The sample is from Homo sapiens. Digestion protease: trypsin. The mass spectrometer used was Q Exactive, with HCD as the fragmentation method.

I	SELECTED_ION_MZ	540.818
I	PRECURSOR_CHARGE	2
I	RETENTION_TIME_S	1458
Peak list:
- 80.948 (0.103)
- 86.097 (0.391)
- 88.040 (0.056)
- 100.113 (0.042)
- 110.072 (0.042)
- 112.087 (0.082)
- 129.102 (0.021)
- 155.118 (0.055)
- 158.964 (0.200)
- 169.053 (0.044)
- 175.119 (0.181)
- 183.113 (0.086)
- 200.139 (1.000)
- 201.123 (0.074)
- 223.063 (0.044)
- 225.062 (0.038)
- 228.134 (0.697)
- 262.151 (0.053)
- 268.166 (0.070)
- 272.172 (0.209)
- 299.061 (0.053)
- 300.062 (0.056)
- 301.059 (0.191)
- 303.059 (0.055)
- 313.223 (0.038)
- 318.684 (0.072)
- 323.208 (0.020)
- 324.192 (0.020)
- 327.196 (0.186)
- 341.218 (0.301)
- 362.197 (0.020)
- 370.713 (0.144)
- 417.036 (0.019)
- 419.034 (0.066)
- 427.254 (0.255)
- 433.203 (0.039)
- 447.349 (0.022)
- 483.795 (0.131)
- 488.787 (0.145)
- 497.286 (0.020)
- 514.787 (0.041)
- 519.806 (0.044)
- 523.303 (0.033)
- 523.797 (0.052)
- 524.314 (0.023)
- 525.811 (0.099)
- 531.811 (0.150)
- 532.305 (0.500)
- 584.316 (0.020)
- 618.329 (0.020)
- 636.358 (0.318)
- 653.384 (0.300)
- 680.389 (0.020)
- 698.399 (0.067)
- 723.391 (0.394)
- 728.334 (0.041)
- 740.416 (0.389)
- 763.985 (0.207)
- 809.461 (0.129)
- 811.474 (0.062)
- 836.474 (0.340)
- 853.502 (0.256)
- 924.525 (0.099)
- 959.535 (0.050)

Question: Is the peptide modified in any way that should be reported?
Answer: No, nothing to report.

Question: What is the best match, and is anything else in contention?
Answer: {"NLLSPQRPR": "99%"}

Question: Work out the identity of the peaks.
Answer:
- 200.139: a2
- 228.134: b2
- 532.305: parent-17^2
- 723.391: y6-17
- 86.097: imm(L/I)
- 740.416: y6
- 836.474: y7-17
- 636.358: y5-17
- 341.218: b3
- 653.384: y5
- 853.502: y7
- 427.254: y7^2
- 272.172: y2
- 327.196: y5^2
- 175.119: y1
- 531.811: parent-18^2
- 370.713: y6^2
- 483.795: y8^2
- 809.461: b7
- 183.113: internal LS-18
- 112.087: imm(R-17)
- 201.123: internal LS
- 318.684: y5-17^2
- 313.223: a3
- 324.192: b3-17
- 362.197: y6-17^2
- 323.208: b3-18

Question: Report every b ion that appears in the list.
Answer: b2, b3 and b7.

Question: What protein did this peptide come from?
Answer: E3 ubiquitin-protein ligase RNF31 (RNF31, Q96EP0), residues 85 to 93.

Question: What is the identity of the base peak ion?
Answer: The signal at m/z 200.139 is annotated a2: the first 2 residues (NL), charge 1+, minus CO.